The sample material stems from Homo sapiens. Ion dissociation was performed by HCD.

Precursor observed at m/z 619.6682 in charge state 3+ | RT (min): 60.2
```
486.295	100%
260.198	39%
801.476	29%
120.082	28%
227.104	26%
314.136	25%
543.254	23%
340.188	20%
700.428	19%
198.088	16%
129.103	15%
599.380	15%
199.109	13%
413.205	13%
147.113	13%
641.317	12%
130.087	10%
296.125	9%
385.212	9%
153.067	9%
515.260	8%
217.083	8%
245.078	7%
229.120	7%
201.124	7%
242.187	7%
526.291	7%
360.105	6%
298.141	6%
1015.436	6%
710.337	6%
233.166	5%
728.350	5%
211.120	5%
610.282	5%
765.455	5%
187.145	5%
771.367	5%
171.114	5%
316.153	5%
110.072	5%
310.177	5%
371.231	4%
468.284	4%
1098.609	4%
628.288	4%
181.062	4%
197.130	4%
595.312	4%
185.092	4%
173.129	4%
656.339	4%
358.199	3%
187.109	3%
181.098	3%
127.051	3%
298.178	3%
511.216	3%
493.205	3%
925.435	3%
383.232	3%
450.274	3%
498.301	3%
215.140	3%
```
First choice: GSAPTDVLDSLTTIPELK (good)
Modified residues: none
Theoretical neutral mass: 1855.9779 Da
Explained intensity: 72%
Source protein: Fermitin family homolog 3 (FERMT3, Q86UX7)
Location: 336-353
Organism: Homo sapiens
Observed mass: 1855.983 Da
Peak labels:
y1 147.11
y2 260.20
y4 486.30
y5 599.38
y6 700.43
y7 801.48
y1-H2O 129.10
y1-NH3 130.09
y2-H2O 242.19
y3-H2O 371.23
y4-H2O 468.28
y10-H2O 1098.61
b2-H2O 127.05
b3-H2O 198.09
b6-H2O 511.22
b7-H2O 610.28
b10-H2O 925.44
int PT-CO 171.11
int SL-CO 173.13
int PT-H2O 181.10
int LT-CO 187.15
int LT-H2O 197.13
int PT 199.11
int SL 201.12
int LT 215.14
int TD 217.08
int PE 227.10
int LD 229.12
int PTD-H2O 296.13
int TDV-H2O 298.14
int PTD 314.14
int TDV 316.15
int IPE 340.19
int PTDV 413.21
int PTDVL 526.29
int PTDVLD 641.32